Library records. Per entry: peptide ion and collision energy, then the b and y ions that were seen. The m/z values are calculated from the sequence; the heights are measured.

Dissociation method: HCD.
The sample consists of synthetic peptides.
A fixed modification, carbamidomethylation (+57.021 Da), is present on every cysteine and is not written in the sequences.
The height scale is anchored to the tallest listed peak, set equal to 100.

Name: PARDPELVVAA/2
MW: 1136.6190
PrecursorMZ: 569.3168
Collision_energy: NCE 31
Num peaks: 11
161.092 18 y2
260.160 6 y3
325.198 1 b3
333.664 8 b6++
390.206 52 b7++
439.740 46 b8++
489.274 7 b9++
666.321 16 b6
779.405 70 b7
878.473 100 b8
977.541 22 b9

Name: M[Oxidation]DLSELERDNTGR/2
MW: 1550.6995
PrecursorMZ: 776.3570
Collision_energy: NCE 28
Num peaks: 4
447.231 18 y4
480.746 6 y8++
645.326 100 y11++
1105.483 12 b9

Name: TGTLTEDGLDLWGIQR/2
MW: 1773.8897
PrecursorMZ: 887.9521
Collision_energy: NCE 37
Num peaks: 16
159.076 38 b2
175.119 45 y1
260.124 74 b3
303.178 22 y2
373.208 5 b4
416.262 8 y3
473.283 56 y4
659.362 41 y5
772.446 100 y6
887.473 52 y7
1000.557 14 y8
1057.579 93 y9
1172.606 59 y10
1301.648 39 y11
1402.696 54 y12
1515.780 9 y13

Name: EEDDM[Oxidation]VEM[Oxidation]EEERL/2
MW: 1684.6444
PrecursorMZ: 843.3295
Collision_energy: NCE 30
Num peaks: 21
259.092 12 b2
288.203 26 y2
374.119 3 b3
417.246 31 y3
489.146 12 b4
525.742 1 y8++
546.288 30 y4
599.260 6 y9++
636.182 12 b5
656.773 2 y10++
675.331 32 y5
714.287 3 y11++
735.250 6 b6
822.366 50 y6
864.293 3 b7
951.409 100 y7
1011.328 1 b8
1050.477 42 y8
1197.513 9 y9
1312.540 6 y10
1427.567 9 y11

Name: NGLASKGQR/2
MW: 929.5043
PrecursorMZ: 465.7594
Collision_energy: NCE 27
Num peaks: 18
172.072 28 b2
175.119 7 y1
285.156 47 b3
286.164 6 b6++
288.167 2 y5++
323.685 13 y6++
356.193 8 b4
360.199 18 y3
380.227 24 y7++
408.738 31 y8++
488.294 12 y4
571.320 2 b6
575.326 43 y5
628.341 3 b7
646.363 100 y6
756.400 2 b8
759.447 7 y7
816.469 4 y8

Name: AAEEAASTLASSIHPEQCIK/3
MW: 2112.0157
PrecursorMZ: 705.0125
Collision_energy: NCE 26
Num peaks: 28
143.081 41 b2
147.113 8 y1
272.124 29 b3
401.167 27 b4
420.228 4 y3
456.224 5 y7++
472.204 24 b5
543.241 11 b6
548.286 4 y4
556.282 7 y9++
599.798 20 y10++
630.273 2 b7
635.316 46 y11++
670.328 2 b14++
691.858 32 y12++
742.382 52 y13++
774.381 51 y6
785.898 100 y14++
821.417 99 y15++
844.405 1 b9
856.935 91 y16++
911.440 28 y7
921.457 56 y17++
985.978 24 y18++
1024.524 7 y8
1111.556 8 y9
1198.589 14 y10
1269.626 10 y11

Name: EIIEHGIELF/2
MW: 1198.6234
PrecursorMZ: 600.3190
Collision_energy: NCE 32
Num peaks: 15
166.086 100 y1
243.134 15 b2
279.170 27 y2
340.174 3 b6++
356.218 2 b3
461.237 3 b8++
485.261 2 b4
622.320 10 b5
679.341 55 b6
715.377 6 y6
792.425 40 b7
844.420 3 y7
921.468 91 b8
957.504 12 y8
1034.552 14 b9

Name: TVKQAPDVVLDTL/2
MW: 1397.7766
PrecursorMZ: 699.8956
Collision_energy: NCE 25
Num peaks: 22
132.102 9 y1
201.123 25 b2
233.150 84 y2
329.218 6 b3
348.177 25 y3
420.235 23 b8++
457.277 12 b4
461.261 34 y4
469.769 47 b9++
526.311 17 b10++
528.314 72 b5
560.329 23 y5
583.824 52 b11++
634.348 100 b12++
740.394 17 b7
839.462 71 b8
871.477 45 y8
938.531 90 b9
942.514 11 y9
1051.615 61 b10
1166.642 48 b11
1198.668 24 y11

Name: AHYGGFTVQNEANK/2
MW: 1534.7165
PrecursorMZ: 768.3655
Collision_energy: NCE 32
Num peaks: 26
147.113 6 y1
209.103 100 b2
261.156 10 y2
332.193 7 y3
372.167 32 b3
429.188 3 b4
461.235 4 y4
486.210 3 b5
575.278 9 y5
602.773 2 b11++
633.278 6 b6
638.291 2 b12++
703.337 11 y6
732.847 11 y13++
734.326 4 b7
802.405 6 y7
833.394 6 b8
903.453 7 y8
961.453 4 b9
1050.521 3 y9
1075.496 3 b10
1107.543 6 y10
1164.564 25 y11
1204.538 4 b11
1275.575 3 b12
1327.628 33 y12

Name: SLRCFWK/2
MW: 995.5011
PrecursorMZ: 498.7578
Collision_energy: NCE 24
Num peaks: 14
147.113 56 y1
201.123 5 b2
332.665 2 b5++
333.192 20 y2
357.224 6 b3
398.700 2 y5++
425.705 23 b6++
455.242 4 y6++
480.261 3 y3
517.255 4 b4
640.291 4 y4
664.324 55 b5
796.392 8 y5
850.403 100 b6

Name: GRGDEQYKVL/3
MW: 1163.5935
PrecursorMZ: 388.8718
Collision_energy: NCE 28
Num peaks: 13
132.102 52 y1
214.130 11 b2
231.170 8 y2
258.114 6 b5++
271.151 10 b3
359.265 25 y3
386.178 100 b4
515.221 41 b5
517.257 27 b9++
522.329 27 y4
643.279 24 b6
806.343 35 b7
934.438 9 b8

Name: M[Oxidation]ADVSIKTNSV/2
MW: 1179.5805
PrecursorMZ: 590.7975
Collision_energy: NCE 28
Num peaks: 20
118.086 8 y1
205.118 20 y2
219.080 79 b2
319.161 2 y3
334.107 60 b3
420.209 5 y4
433.175 34 b4
488.742 5 b9++
520.207 9 b5
532.258 10 b10++
548.304 44 y5
633.291 7 b6
661.388 26 y6
748.420 100 y7
847.488 39 y8
862.434 4 b8
962.515 59 y9
976.477 12 b9
1033.552 21 y10
1063.509 5 b10